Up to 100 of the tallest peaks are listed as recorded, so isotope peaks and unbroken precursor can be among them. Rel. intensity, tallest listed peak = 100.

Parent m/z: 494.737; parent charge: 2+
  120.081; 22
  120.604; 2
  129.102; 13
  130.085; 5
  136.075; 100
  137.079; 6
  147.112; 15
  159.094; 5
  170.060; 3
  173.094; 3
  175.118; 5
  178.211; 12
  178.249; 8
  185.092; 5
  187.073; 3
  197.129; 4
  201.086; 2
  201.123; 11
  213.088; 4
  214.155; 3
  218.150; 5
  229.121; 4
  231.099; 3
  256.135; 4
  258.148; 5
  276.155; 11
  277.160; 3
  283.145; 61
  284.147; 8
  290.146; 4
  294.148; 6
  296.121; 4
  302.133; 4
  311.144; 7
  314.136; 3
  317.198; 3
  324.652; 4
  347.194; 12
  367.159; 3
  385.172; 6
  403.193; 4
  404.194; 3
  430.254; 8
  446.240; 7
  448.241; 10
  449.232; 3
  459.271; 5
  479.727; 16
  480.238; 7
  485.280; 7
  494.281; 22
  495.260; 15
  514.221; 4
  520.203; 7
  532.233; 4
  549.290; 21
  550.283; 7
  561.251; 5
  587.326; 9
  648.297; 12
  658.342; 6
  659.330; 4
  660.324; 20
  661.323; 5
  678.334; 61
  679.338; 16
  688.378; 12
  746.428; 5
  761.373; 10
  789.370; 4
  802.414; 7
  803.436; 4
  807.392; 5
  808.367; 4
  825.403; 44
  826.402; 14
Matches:
#1 YFETTAEK [near certain, 99%]
Modifications: none | Formula: C45H65N9O16 | Calculated monoisotopic mass: 987.4549 Da | Explained intensity: 61% | Bond coverage: 7 of 7 | Protein match: Uncharacterized protein (I4F81_006577, A0ACC3C238) | Protein positions: 38-45 | Residues whose order the peaks leave open: none
Identified fragments:
| m/z | ion |
|---|---|
| 120.081 | imm. F |
| 129.102 | y1-H2O |
| 130.085 | y1-NH3 |
| 136.075 | imm. Y |
| 137.079 | imm. Y 13C |
| 147.112 | y1 |
| 173.094 | TA internal |
| 201.086 | AE internal |
| 213.088 | ET-H2O internal |
| 231.099 | ET internal |
| 258.148 | y2-H2O |
| 276.155 | y2 |
| 277.160 | y2 13C |
| 283.145 | a2 |
| 284.147 | a2 13C |
| 311.144 | b2 |
| 347.194 | y3 |
| 448.241 | y4 |
| 549.290 | y5 |
| 660.324 | y6-H2O |
| 661.323 | y6-H2O 13C |
| 678.334 | y6 |
| 679.338 | y6 13C |
| 807.392 | y7-H2O |
| 825.403 | y7 |
| 826.402 | y7 13C |

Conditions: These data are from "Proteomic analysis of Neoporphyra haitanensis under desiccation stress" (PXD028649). Organism(s): Pyropia haitanensis. Sample conditions: material: thalli; treatment: hydrated (control). Cleaved with trypsin. Recorded with HCD fragmentation (instrument: Orbitrap Fusion Lumos).